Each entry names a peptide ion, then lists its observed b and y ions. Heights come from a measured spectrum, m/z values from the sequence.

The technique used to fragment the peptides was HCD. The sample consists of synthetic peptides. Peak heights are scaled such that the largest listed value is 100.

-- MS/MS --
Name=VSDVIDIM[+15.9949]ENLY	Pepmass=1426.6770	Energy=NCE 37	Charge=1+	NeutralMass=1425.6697
 mass/charge   norm. int.   Annotation
     182.081            2           y1
     187.108           27           b2
     295.165            2           y2
     302.135          100           b3
     401.203           28           b4
     514.287            8           b5
     629.314           17           b6
     742.398            3           b7

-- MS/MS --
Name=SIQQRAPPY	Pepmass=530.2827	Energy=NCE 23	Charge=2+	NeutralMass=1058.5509
 mass/charge   norm. int.   Annotation
     182.081            1           y1
     201.123           25           b2
     279.134           26           y2
     307.174            2         b5++
     329.182            7           b3
     342.693           14         b6++
     376.187          100           y3
     391.219           22         b7++
     430.225           37         y7++
     439.746           15         b8++
     447.224            8           y4
     457.241            1           b4
     486.767            3         y8++
     603.325           13           y5
     613.342           19           b5
     684.379           85           b6
     731.383           30           y6
     781.432            9           b7
     859.442           60           y7

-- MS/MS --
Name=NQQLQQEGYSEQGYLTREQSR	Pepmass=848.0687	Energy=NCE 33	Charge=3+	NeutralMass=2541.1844
 mass/charge   norm. int.   Annotation
     175.119           15           y1
     243.109           57           b2
     260.130            8         y4++
     262.151            4           y2
     371.167           50           b3
     390.210           16           y3
     445.246            3         y7++
     484.251           11           b4
     519.252            9           y4
     555.289            7         y9++
     619.318           23        y10++
     683.839           10        y11++
     727.355           26        y12++
     808.887           12        y13++
     837.398          100        y14++
     901.919           55        y15++
     965.948           65        y16++
    1012.477           16        b17++
    1029.977           78        y17++
    1086.519           90        y18++
    1109.570            3           y9
    1150.549           42        y19++
    1237.628            6          y10

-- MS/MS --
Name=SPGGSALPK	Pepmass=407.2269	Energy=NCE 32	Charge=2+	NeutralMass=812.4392
 mass/charge   norm. int.   Annotation
     147.113           10           y1
     185.092           18           b2
     242.114            4           b3
     244.166          100           y2
     258.163            1         y5++
     299.135            5           b4
     357.250            6           y3
     363.711           97         y8++
     428.287            2           y4
     457.204            4           b6
     515.319            3           y5
     570.288            2           b7
     572.340           11           y6
     629.362           61           y7
     726.414            4           y8

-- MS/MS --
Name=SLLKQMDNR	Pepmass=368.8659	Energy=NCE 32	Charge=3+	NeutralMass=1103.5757
 mass/charge   norm. int.   Annotation
     175.119           88           y1
     201.123           19           b2
     289.162           94           y2
     396.195           22         y6++
     404.189           22           y3
     452.737            5         y7++
     535.229           32           y4
     663.288          100           y5
     791.383           10           y6

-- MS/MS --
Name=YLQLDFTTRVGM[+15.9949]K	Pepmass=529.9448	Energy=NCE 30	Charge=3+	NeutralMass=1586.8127
 mass/charge   norm. int.   Annotation
     147.113           11           y1
     277.155           35           b2
     294.148            4           y2
     351.170            6           y3
     354.197            1         y6++
     404.721            9         y7++
     405.213           14           b3
     450.238            5           y4
     478.255           31         y8++
     518.297            1           b4
     535.769           35         y9++
     592.311           78        y10++
     606.339            5           y5
     656.340          100        y11++
     707.387           11           y6
     712.882           34        y12++
     808.435           15           y7
     955.503           12           y8
    1070.530           22           y9
    1183.614            8          y10

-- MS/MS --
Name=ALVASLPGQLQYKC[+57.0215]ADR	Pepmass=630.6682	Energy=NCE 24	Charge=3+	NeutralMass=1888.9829
 mass/charge   norm. int.   Annotation
     175.119            1           y1
     185.128           23           b2
     284.197           16           b3
     355.234            6           b4
     361.183            1           y3
     442.266            3           b5
     521.214            1           y4
     527.261            1         y8++
     555.350            4           b6
     591.290            1         y9++
     619.801            2        y10++
     649.309            1           y5
     668.327          100        y11++
     724.869           15        y12++
     768.385           49        y13++
     803.904           69        y14++
     812.372            1           y6
     853.438           45        y15++
     940.431            1           y7
    1053.515            1           y8
    1335.647            1          y11

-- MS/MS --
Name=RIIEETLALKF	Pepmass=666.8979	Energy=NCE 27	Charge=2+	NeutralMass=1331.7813
 mass/charge   norm. int.   Annotation
     166.086            2           y1
     270.192            1           b2
     294.181           43           y2
     371.708            2         b6++
     383.277            1           b3
     407.265            9           y3
     428.250            9         b7++
     463.769           13         b8++
     478.302            5           y4
     512.319            3           b4
     520.311            2         b9++
     584.358            2        b10++
     591.386            1           y5
     641.362            4           b5
     692.434            2           y6
     742.409            9           b6
     821.477            1           y7
     855.493           17           b7
     926.531           60           b8
     950.519            1           y8
    1039.615          100           b9
    1063.603            1           y9
    1167.710            2          b10
    1176.688            1          y10

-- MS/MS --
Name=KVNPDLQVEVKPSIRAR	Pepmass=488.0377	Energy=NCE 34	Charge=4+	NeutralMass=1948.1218
 mass/charge   norm. int.   Annotation
     175.119           55           y1
     228.171           10           b2
     246.156            5           y2
     277.650            5         b5++
     309.535            3        y8+++
     334.192            6         b6++
     342.214           15           b3
     350.217           41         y6++
     385.572            7       y10+++
     398.222            3         b7++
     414.264           26         y7++
     463.798           44         y8++
     528.320           92         y9++
     536.646           21       y14+++
     554.293           47           b5
     577.854          100        y10++
     641.883           22        y11++
     667.377           26           b6
     698.425           13        y12++
     699.426           32           y6
     755.939           11        y13++
     795.436           18           b7
     804.465           10        y14++

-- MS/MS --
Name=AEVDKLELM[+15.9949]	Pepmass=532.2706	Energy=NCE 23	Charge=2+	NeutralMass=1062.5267
 mass/charge   norm. int.   Annotation
     166.053           40           y1
     201.087          100           b2
     279.137           24           y2
     300.155           13           b3
     325.183            1         y5++
     393.206            1         b7++
     408.180            3           y3
     415.182            3           b4
     432.231           22         y7++
     449.748            1         b8++
     496.752            4         y8++
     521.264            5           y4
     543.277            3           b5
     649.359            7           y5
     656.361            5           b6
     764.386           42           y6
     785.404           16           b7
     863.454           86           y7
     898.488           23           b8
     992.497            1           y8

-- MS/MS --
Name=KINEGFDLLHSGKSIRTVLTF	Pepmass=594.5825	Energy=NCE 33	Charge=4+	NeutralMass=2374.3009
 mass/charge   norm. int.   Annotation
     166.086          100           y1
     242.186            6           b2
     243.140            1         b4++
     267.134           32           y2
     356.229            2           b3
     380.218            1           y3
     402.698            1         b7++
     485.272            2           b4
     561.338            1        y10++
     584.311            7        b10++
     599.332            1       b16+++
     604.854            1        y11++
     627.828            5        b11++
     633.015            5       b17+++
     666.037           32       b18+++
     673.383            3        y12++
     703.732           37       b19+++
     720.386            2        b13++
     729.925            2        y13++
     736.435            1           y6
     737.415           22       b20+++
     804.389            9           b7
     843.981            1        y15++
     917.473            6           b8
     946.025            1        y17++
     949.018            1        b17++
     998.552            3        b18++
    1030.557            7           b9
    1055.094            2        b19++

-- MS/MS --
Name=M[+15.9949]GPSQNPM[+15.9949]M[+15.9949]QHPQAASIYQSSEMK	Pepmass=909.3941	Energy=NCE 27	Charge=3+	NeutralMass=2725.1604
 mass/charge   norm. int.   Annotation
     147.113            3           y1
     205.064            8           b2
     278.153            6           y2
     517.208            8           b5
     631.250           13           b6
     720.345           20        y13++
     788.875            8        y14++
     927.900            8        b17++
    1048.466          100        y18++
    1072.498            6           y9
    1105.487           40        y19++
    1143.535            8          y10
    1169.517           10        y20++
    1214.572           11          y11
    1439.683           18          y13